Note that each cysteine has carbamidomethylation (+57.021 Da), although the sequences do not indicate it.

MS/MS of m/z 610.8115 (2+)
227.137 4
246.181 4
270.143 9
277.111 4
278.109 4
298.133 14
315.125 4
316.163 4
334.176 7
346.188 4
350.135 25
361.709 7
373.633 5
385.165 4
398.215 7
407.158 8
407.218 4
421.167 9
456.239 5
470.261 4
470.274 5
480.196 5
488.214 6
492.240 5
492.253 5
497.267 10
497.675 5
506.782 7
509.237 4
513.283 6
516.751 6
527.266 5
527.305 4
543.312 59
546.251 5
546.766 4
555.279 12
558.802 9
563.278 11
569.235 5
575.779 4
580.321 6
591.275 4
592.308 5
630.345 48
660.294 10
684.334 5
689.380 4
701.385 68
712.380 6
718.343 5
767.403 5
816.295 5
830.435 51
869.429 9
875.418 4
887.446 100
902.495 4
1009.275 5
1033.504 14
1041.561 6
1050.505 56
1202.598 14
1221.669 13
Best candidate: GIYGEASPAEVK
Est. probability: 0.99
PTMs: none; Chemical formula: C54H85N13O19; Precursor mass error: -0.0 ppm; Explained intensity: 60%; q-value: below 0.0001; From protein: DUF1178 domain-containing protein (CCNA_00870, A0A0H3C6Q1); Position in protein: 111-122; Organism: Caulobacter vibrioides; Observed mass: 1219.608 Da; Residues the ladder does not order: G1-I2, P8-E10, V11-K12
Fragment matches:
- 246.181: y2+
- 316.163: b3-H2O+
- 334.176: b3+
- 350.135: int YGE
- 516.751: y10-H2O++
- 543.312: y5+
- 563.278: a6+
- 591.275: b6+
- 630.345: y6+
- 660.294: b7-H2O+
- 701.385: y7+
- 830.435: y8+
- 869.429: y9-H2O+
- 887.446: y9+
- 1050.505: y10+

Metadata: Species of origin: Caulobacter vibrioides NA1000. Recorded for this sample: strain: NA1000; material: whole cells. The sample was digested using trypsin. Acquisition was done on timsTOF Pro.